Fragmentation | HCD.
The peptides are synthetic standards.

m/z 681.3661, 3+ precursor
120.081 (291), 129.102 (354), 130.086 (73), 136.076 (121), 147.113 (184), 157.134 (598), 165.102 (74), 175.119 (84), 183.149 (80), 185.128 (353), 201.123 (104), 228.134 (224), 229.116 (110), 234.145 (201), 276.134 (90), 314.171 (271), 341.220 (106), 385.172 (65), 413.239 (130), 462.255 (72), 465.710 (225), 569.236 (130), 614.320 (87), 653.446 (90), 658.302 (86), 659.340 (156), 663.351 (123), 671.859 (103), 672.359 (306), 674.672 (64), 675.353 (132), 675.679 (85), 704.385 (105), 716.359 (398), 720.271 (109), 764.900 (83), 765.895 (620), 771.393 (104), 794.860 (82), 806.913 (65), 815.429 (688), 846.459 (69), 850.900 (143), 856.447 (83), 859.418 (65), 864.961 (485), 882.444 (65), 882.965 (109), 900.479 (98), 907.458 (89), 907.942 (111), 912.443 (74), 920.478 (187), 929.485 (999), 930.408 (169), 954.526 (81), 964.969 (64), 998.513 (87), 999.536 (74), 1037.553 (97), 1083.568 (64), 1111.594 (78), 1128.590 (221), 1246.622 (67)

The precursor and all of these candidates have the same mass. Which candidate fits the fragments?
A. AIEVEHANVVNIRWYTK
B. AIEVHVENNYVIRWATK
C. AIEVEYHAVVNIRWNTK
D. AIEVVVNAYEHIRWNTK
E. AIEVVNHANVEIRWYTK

Choice D, AIEVVVNAYEHIRWNTK. Matches among the b and y ions: 7 for A, 7 for B, 9 for C, 14 for D and 8 for E.

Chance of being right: 0.99
Assigned peaks:
* 147.11 = y1
* 704.39 = y5
* 954.53 = y7
* 1083.57 = y8
* 1246.62 = y9
* 659.34 = y10(2+)
* 716.36 = y11(2+)
* 765.90 = y12(2+)
* 815.43 = y13(2+)
* 864.96 = y14(2+)
* 929.49 = y15(2+)
* 185.13 = b2
* 314.17 = b3
* 413.24 = b4
* 129.10 = y1-H2O
* 130.09 = y1-NH3
* 806.91 = y13-NH3(2+)
* 856.45 = y14-NH3(2+)
* 920.48 = y15-H2O(2+)
* 157.13 = a2
* 201.12 = int EV-CO
* 229.12 = int EV
* 136.08 = Y immonium